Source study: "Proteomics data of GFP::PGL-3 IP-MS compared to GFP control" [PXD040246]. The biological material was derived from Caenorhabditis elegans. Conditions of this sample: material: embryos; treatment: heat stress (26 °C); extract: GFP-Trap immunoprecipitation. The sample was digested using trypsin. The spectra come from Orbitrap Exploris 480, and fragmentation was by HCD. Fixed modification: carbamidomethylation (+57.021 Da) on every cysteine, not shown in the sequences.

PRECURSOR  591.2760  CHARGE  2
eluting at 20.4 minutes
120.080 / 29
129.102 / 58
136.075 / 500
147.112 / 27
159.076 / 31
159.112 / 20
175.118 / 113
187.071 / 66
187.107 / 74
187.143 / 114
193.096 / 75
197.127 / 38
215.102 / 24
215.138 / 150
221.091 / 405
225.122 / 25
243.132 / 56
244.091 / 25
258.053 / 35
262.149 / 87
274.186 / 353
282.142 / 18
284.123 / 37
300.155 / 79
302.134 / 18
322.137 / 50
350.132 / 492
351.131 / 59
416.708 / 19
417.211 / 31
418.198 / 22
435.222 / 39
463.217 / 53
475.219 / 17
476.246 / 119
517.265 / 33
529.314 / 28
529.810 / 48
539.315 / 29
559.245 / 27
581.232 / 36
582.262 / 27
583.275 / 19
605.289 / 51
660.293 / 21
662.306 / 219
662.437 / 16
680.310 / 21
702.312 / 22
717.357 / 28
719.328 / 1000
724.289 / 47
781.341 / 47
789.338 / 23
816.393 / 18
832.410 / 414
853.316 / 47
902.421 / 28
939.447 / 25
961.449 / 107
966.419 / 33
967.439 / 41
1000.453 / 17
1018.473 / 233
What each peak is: 136.08 imm. Y | 159.08 internal GE-CO | 175.12 y1 | 187.07 internal GE | 187.11 internal DV-CO | 193.10 a2 | 215.10 internal DV | 215.14 internal EL-CO | 221.09 b2 | 225.12 internal EL-H2O | 243.13 internal EL | 244.09 internal GGE | 274.19 y2 | 282.14 internal GEL-H2O | 284.12 internal SDV-H2O | 300.16 internal GEL | 302.13 internal SDV | 322.14 a3 | 350.13 b3 | 416.71 y8 2+ | 435.22 a4 | 463.22 b4 | 476.25 y4 | 559.25 b6-H2O | 582.26 precursor-H2O 2+ | 605.29 y5 | 662.31 y6 | 719.33 y7 | 832.41 y8 | 961.45 y9 | 1018.47 y10
Proposed sequence: YGELGGESDVR
Posterior probability: 0.99
Alternative assignments: nothing close
Formula: C49H76N14O20; Calculated monoisotopic mass: 1180.5360 Da; Error: +1.2 ppm; Intensity explained: 81%; Cleavages seen: 9 of 10; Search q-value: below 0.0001; From protein: NADH dehydrogenase [ubiquinone] 1 beta subcomplex subunit 10 (ndub-10, Q93831); Location: 146-156; Species: Caenorhabditis elegans; Neutral mass: 1180.537 Da